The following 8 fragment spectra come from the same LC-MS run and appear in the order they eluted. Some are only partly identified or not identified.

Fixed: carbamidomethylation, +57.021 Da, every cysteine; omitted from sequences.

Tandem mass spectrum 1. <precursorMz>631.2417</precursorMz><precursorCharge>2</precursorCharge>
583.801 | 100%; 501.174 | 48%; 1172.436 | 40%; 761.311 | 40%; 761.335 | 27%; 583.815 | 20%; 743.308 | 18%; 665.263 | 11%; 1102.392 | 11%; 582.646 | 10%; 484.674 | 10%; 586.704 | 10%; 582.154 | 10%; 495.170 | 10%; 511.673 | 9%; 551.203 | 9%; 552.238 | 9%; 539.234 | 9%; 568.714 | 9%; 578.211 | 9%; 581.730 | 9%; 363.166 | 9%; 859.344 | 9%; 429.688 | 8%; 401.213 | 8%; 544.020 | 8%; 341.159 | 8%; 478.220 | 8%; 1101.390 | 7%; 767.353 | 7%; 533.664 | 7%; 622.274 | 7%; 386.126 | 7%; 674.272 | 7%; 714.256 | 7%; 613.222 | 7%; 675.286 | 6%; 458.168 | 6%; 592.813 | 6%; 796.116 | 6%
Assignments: no assignments
Possible sequences: no reliable match

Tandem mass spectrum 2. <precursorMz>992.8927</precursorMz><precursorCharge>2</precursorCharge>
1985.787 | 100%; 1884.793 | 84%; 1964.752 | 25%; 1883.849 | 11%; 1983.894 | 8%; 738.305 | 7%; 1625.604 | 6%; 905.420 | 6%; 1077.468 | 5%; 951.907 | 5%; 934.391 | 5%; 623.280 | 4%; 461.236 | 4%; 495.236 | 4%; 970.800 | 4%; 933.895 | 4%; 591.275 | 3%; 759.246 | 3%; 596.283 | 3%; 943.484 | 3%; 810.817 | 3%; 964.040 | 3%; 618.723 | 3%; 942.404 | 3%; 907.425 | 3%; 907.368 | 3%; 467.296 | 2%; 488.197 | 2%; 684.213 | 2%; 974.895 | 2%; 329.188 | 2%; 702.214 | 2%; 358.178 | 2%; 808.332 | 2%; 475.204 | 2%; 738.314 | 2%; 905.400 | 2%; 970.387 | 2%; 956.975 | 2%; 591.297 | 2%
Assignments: no assignments
Possible sequences: no reliable match

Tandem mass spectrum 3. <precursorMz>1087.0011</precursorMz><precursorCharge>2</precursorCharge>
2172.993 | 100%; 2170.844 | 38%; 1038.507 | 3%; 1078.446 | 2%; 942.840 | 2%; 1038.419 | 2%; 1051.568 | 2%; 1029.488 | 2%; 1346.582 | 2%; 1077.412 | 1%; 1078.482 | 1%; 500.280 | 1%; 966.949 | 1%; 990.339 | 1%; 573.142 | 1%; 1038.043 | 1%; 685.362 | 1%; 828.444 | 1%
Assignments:
1038.507  y10+
685.362  b6+
1346.582  b13-H2O+
1078.482  p-NH3++
2172.993  p+
Possible sequences:
- SRKTDPPS[Phospho]ADAGTDYVGISR, uncertain

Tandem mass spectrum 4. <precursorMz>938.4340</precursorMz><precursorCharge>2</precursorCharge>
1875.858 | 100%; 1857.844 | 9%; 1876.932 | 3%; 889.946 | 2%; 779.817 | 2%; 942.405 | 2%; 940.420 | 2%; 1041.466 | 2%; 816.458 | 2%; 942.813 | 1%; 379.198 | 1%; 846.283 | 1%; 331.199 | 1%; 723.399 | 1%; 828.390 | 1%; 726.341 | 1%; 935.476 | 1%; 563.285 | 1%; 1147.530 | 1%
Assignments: no assignments
Possible sequences: no confident match

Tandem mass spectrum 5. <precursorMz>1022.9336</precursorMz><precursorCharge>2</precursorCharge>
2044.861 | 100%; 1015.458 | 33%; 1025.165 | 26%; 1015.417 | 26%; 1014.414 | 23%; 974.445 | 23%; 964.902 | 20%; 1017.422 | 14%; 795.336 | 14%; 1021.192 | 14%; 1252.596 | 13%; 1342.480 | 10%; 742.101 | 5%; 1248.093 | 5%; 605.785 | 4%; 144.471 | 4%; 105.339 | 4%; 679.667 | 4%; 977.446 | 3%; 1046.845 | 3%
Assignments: no assignments
Possible sequences: unassigned

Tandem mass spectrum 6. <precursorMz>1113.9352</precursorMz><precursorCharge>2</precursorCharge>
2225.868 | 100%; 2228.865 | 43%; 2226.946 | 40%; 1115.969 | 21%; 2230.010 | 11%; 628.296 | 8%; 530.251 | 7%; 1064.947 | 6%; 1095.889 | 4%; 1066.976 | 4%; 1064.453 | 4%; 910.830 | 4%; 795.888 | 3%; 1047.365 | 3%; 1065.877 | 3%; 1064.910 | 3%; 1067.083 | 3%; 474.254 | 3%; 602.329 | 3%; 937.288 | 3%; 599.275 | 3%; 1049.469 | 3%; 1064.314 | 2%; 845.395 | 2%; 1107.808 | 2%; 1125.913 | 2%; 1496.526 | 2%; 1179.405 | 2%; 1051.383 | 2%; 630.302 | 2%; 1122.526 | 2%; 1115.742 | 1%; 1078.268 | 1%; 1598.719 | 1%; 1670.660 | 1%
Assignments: no assignments
Possible sequences: unknown

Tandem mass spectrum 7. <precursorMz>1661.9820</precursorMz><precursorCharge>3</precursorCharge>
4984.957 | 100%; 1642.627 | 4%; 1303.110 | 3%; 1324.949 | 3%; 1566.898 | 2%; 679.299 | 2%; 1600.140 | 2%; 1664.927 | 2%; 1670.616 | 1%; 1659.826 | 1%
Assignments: no assignments
Possible sequences: not identified

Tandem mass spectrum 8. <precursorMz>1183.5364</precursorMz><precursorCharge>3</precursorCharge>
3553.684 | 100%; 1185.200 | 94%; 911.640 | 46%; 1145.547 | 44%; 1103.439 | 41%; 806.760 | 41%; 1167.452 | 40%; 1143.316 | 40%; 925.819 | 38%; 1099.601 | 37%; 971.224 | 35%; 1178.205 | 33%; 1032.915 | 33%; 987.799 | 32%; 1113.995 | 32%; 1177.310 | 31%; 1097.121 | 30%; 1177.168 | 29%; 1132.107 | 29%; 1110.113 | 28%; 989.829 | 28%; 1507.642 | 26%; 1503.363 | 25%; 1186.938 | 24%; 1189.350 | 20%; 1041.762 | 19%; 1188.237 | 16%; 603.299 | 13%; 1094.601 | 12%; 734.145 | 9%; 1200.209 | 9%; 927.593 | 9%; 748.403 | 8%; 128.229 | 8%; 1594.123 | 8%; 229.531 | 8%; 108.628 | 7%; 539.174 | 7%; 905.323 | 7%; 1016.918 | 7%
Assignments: no assignments
Possible sequences: not identified

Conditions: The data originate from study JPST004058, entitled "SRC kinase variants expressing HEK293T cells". Source organism: Homo sapiens. Sample conditions: strain: HEK293T; material: cell lysate; extract: TiO2 phosphopeptide enrichment. Proteins were proteolysed with trypsin.